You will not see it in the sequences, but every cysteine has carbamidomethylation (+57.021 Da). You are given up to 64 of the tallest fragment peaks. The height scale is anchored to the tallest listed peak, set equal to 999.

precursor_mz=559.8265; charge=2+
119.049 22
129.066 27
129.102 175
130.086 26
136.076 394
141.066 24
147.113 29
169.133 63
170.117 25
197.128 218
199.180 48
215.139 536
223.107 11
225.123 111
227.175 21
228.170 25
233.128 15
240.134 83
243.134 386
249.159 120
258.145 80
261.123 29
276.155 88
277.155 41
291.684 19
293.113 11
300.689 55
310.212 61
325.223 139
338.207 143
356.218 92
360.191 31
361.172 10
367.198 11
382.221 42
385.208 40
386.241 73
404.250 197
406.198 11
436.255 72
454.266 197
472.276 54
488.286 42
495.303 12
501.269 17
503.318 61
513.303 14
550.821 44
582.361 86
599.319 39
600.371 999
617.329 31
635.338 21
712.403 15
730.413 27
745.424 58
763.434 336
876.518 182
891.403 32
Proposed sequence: ELLYPVKEK
Confidence in the match: 99%
Mods: none
Monoisotopic mass: 1117.6383 Da
Bonds covered: 8 of 8
Protein: Epoxide hydrolase 1 (EPHX1, P07099)
Residues whose order the peaks leave open: none
Fragment ions: 129.102 [y1-18], 130.086 [y1-17], 136.076 [immonium Y], 147.113 [y1], 169.133 [internal-PV-28], 197.128 [internal-PV], 199.180 [internal-LL-28], 215.139 [a2], 225.123 [b2-18], 227.175 [internal-LL], 228.170 [internal-VK], 233.128 [internal-YP-28], 243.134 [b2], 249.159 [internal-LY-28], 258.145 [y2-18], 261.123 [internal-YP], 276.155 [y2], 277.155 [internal-LY], 291.684 [y5-18(2+)], 300.689 [y5(2+)], 325.223 [internal-PVK], 338.207 [b3-18], 356.218 [b3], 360.191 [internal-YPV], 382.221 [y6(2+)], 386.241 [y3-18], 404.250 [y3], 454.266 [internal-PVKE], 488.286 [internal-YPVK], 495.303 [y8(2+)], 501.269 [b4-18], 503.318 [y4], 550.821 [prec-18(2+)], 582.361 [y5-18], 600.371 [y5], 745.424 [y6-18], 763.434 [y6], 876.518 [y7]

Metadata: The material is from Homo sapiens. Fragmentation method: HCD.